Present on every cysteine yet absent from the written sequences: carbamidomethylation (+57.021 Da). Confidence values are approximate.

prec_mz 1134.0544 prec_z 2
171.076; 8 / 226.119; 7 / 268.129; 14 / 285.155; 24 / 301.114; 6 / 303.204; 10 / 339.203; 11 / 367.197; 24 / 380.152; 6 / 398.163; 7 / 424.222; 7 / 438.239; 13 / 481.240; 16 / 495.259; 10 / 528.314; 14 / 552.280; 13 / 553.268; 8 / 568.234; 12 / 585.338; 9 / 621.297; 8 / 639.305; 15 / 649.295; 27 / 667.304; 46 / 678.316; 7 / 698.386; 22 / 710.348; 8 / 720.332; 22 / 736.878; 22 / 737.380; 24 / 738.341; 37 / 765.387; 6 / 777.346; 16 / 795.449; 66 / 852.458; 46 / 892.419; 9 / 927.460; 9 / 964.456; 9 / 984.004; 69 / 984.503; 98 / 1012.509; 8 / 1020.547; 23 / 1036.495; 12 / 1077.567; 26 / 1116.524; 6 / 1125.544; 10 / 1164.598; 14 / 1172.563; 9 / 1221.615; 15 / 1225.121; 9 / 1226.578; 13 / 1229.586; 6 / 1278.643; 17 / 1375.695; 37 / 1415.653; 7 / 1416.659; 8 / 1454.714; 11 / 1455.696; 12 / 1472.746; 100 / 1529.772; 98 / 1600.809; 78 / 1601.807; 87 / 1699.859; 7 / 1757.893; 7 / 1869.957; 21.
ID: GEGGPP(ox)GVAGPPGGSGPAGPP(ox)GPQGVK [likely]
Peak annotations:
  171.076 internal P(ox)G
  226.119 internal PQ
  268.129 internal GPP(ox)
  285.155 internal QGV
  301.114 b4
  303.204 y3
  367.197 internal PP(ox)GV
  380.152 b5-18
  398.163 b5
  495.259 internal PP(ox)GVAG
  528.314 y5
  552.280 internal P(ox)GPQGV
  568.234 b7
  585.338 y6
  639.305 a8
  649.295 b8-18
  667.304 b8
  698.386 y7
  710.348 a9
  720.332 b9-18
  736.878 y17^2+
  737.380 y17^2+ isotope
  738.341 b9
  765.387 y18^2+
  777.346 b10-18
  852.458 y9
  892.419 b11
  984.004 y23^2+
  984.503 y23^2+ isotope
  1012.509 y24^2+
  1020.547 y11
  1077.567 y12
  1125.544 parent-17^2+
  1164.598 y13
  1221.615 y14
  1278.643 y15
  1375.695 y16
  1415.653 b18
  1416.659 b18 isotope
  1472.746 y17
  1529.772 y18
  1600.809 y19
  1601.807 y19 isotope
  1699.859 y20
  1869.957 y22

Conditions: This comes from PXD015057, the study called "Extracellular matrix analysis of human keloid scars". Source species: Homo sapiens. Experimental condition: material: dermis (de-epithelialized skin); extract: 4 M guanidine hydrochloride (integral ECM fraction). The proteins had been digested by trypsin. The peptides were measured on Q Exactive.